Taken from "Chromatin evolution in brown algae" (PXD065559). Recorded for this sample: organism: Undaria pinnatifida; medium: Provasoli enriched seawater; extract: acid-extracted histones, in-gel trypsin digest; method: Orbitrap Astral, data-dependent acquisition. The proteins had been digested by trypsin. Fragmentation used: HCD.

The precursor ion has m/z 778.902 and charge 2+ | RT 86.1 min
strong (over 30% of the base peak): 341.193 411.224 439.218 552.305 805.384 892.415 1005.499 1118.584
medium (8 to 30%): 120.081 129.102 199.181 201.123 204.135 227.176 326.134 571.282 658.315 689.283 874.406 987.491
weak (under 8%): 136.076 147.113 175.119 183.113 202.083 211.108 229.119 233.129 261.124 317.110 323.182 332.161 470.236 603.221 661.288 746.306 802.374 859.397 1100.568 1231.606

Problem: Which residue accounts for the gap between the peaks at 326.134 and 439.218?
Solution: Between the peaks lies a gap of 113.084, matching leucine or isoleucine (L/I), for which the residue mass is 113.084.

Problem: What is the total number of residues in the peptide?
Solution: Peptide length = 14 residues.

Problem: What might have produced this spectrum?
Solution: [-17.0265]-QVDILLSFSTEHGK
Probability: 0.99
Other candidates: none

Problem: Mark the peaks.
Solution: 147.11 y1 | 204.14 y2 | 341.19 y3 | 470.24 y4 | 571.28 y5 | 658.32 y6 | 805.38 y7 | 892.42 y8 | 1005.50 y9 | 1118.58 y10 | 211.11 b2 | 326.13 b3 | 439.22 b4 | 552.31 b5 | 129.10 y1-18 | 323.18 y3-18 | 874.41 y8-18 | 987.49 y9-18 | 1100.57 y10-18 | 183.11 a2 | 411.22 a4 | 199.18 int. IL-28 | 201.12 int. LS | 227.18 int. IL | 229.12 int. DI | 120.08 immonium F

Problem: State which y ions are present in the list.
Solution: y1, y2, y3, y4, y5, y6, y7, y8, y9 and y10.

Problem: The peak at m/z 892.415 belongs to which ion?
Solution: For m/z 892.415, the assignment is y8: the last 8 residues (SFSTEHGK), charge 1+.

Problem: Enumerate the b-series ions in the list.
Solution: b2, b3, b4 and b5.